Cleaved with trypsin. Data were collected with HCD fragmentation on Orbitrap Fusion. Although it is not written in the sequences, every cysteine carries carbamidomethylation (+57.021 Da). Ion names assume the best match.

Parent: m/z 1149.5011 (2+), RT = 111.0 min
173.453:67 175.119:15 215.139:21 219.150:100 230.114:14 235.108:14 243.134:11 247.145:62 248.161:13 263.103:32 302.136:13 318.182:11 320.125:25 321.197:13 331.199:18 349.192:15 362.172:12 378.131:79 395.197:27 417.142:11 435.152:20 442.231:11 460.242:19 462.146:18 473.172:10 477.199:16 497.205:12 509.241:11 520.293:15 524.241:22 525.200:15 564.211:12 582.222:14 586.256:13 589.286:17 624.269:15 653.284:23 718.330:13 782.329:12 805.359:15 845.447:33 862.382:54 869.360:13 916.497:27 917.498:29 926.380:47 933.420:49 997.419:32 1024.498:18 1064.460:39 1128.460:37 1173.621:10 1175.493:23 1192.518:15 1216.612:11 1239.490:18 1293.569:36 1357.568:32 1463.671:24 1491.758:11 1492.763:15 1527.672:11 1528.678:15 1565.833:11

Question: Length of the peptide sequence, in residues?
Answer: Residue count: 20.

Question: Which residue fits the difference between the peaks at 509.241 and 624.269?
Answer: Peak-to-peak difference 115.028; matches aspartate (D), residue mass 115.027.

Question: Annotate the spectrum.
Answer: 248.161 = y2 | 395.197 = y3 | 524.241 = y4 | 653.284 = y5 | 782.329 = y6 | 869.360 = y7 | 926.380 = y8 | 997.419 = y9 | 1128.460 = y10 | 1357.568 = y12 | 1527.672 = y14 | 247.145 = b2 | 509.241 = b4 | 624.269 = b5 | 331.199 = y3-CH4SO | 460.242 = y4-CH4SO | 589.286 = y5-CH4SO | 718.330 = y6-CH4SO | 805.359 = y7-CH4SO | 862.382 = y8-CH4SO | 933.420 = y9-CH4SO | 1064.460 = y10-CH4SO | 1192.518 = y11-CH4SO | 1239.490 = y11-NH3 | 1293.569 = y12-CH4SO | 1463.671 = y14-CH4SO | 219.150 = a2 | 318.182 = internal FGL | 320.125 = internal DFG | 362.172 = internal VFD | 378.131 = internal FDD | 435.152 = internal DDFG | 477.199 = internal VFDD | 525.200 = internal FDDF | 1528.678 = y14 isotope

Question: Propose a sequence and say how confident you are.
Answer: FVFDDFGLTQMAGSEEEM(+15.99)TK, 0.99

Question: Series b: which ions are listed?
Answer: b2, b4 and b5.

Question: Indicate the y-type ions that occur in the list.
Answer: y2, y3, y4, y5, y6, y7, y8, y9, y10, y12 and y14.

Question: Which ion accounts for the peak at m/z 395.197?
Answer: That's y3 at m/z 395.197, in other words the last 3 residues (MTK), charge 1+.

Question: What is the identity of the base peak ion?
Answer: Ion a2 is the peak at m/z 219.150: the first 2 residues (FV), charge 1+, minus CO.